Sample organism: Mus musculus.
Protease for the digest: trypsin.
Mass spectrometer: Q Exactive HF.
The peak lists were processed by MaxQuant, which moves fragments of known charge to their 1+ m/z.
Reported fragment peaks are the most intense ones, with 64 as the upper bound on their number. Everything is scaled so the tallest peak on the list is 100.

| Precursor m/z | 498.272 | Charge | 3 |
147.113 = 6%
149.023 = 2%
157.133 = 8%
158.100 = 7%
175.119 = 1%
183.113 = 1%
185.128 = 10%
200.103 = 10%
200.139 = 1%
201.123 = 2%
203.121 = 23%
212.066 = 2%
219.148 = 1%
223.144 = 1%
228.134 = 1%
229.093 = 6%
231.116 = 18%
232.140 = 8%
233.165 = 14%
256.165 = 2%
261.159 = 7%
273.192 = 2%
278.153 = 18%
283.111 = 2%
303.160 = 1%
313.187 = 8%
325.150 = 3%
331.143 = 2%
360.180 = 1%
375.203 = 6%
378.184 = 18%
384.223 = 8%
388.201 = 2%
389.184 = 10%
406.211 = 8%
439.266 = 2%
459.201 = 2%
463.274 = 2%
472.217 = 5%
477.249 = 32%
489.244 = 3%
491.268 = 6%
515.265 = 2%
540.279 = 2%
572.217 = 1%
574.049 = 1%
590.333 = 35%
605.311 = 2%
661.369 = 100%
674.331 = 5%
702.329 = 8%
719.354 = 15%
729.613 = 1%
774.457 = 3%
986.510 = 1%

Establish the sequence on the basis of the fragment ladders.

The precursor ion at m/z 498.272 carries charge 3+, so its neutral mass is 1491.794 Da.

y series, reading in from the C-terminus, initial value water plus a proton (19.018):
y1 147.113: +128.095 = K
y2 278.153: +131.040 = M
y3 406.211: +128.058 = Q
y4 477.249: +71.038 = A
y5 590.333: +113.084 = L/I
y6 661.369: +71.036 = A
y7 774.457: +113.088 = L/I
MH+ exceeds the last y ion by 718.34, corresponding to an unassigned stretch

Reading the b ions from the N-terminus, with a proton (1.007) as the start:
b2 231.116: +230.109 = tentatively E + T, or M + V, order unknown
b3 378.184: +147.068 = F
b4 491.268: +113.084 = L/I
b5 605.311: +114.043 = N
b6 719.354: +114.043 = N

The steps fix <230.109>FLNNLALAQMK, where a mass stands for residues that they leave open. Leu and Ile weigh the same, so both are written L.

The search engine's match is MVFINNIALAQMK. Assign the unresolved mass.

- MV: calculated 230.109, observed 230.109
Peptide mass: 1491.794 Da (calculated).

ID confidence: 0.99
Interpreted peaks: y1 147.113; int IA-CO 157.133; int IA 185.128; int AQ 200.103; int IN-CO 200.139; a2 203.121; int IN 228.134; int NN 229.093; b2 231.116; int FI-CO 233.165; int ALA 256.165; int FI 261.159; y2 278.153; int LAQ 313.187; int AQM 331.143; int FIN 375.203; b3 378.184; int ALAQ 384.223; y3-H2O 388.201; y3-NH3 389.184; y3 406.211; a4 463.274; y4 477.249; int FINN 489.244; b4 491.268; y5 590.333; b5 605.311; y6 661.369; b6-NH3 702.329; b6 719.354; y7 774.457